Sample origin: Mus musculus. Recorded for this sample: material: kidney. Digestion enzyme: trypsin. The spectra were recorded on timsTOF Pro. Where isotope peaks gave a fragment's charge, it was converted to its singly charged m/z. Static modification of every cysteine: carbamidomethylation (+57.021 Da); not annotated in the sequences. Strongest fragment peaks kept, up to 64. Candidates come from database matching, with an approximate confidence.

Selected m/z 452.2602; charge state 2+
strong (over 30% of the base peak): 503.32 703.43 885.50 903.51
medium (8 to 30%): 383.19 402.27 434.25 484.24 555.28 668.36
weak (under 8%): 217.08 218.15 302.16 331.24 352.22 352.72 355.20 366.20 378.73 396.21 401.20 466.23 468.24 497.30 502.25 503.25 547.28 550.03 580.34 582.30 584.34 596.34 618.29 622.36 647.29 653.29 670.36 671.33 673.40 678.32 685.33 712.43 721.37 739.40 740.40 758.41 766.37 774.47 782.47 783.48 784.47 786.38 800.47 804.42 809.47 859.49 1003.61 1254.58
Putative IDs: {"EAK(lac)TALAK": "moderate"}
Marked peaks: {"y2": 218.15, "y3": 331.24, "y4": 402.27, "y5": 503.32, "y6": 703.43, "y6++": 352.22, "y7": 774.47, "b3": 401.20, "b4": 502.25, "y7-H2O++": 378.73, "b3-H2O": 383.19, "b4-H2O": 484.24, "b5-H2O": 555.28, "b6-H2O": 668.36, "b7-H2O": 739.40, "precursor": 903.51}